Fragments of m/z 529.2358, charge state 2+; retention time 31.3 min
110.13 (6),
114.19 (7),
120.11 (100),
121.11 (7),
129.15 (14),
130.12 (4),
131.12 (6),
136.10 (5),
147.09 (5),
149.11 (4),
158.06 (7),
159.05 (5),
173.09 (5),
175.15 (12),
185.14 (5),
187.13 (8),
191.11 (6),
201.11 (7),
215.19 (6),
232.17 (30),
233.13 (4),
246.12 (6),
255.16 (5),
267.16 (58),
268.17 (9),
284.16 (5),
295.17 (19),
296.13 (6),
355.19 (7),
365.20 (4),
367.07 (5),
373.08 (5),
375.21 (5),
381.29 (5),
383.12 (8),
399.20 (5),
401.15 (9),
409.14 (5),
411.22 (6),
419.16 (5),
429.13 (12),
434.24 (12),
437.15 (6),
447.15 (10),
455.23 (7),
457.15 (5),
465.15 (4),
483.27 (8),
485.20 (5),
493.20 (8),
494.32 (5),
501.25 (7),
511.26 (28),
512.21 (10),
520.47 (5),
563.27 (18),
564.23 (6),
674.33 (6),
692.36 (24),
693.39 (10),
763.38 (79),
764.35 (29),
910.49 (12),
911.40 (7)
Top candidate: FFAEESDGR (confident, 99%)
PTMs: none | Chemical formula: C46H64N12O17 | Monoisotopic mass: 1056.4512 Da | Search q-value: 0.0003 | Precursor neutral mass: 1056.457 Da | Order taken from the database: S6-D7
Fragment annotation: 175.15: y1 | 232.17: y2 | 434.24: y4 | 563.27: y5 | 692.36: y6 | 763.38: y7 | 910.49: y8 | 295.17: b2 | 215.19: y2-NH3 | 674.33: y6-H2O | 267.16: a2 | 564.23: y5 iso1 | 693.39: y6 iso1 | 764.35: y7 iso1 | 911.40: y8 iso1

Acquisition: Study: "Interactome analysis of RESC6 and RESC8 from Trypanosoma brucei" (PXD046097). The sample was sourced from Trypanosoma brucei. The study asks how the organizer protein RESC14 shapes protein interactions within the RNA editing substrate binding complex in Trypanosoma brucei mitochondria. RESC6 and RESC8 were TurboID-tagged in a RESC14 RNAi background, biotinylated mitochondrial proteins were pulled down with streptavidin, and the parental 29-13 cells served as the negative control. Protein cleavage by trypsin. For these measurements the instrument was Orbitrap Fusion Lumos and fragmentation was done by HCD. The fragment scans are low resolution (about ±0.5 m/z).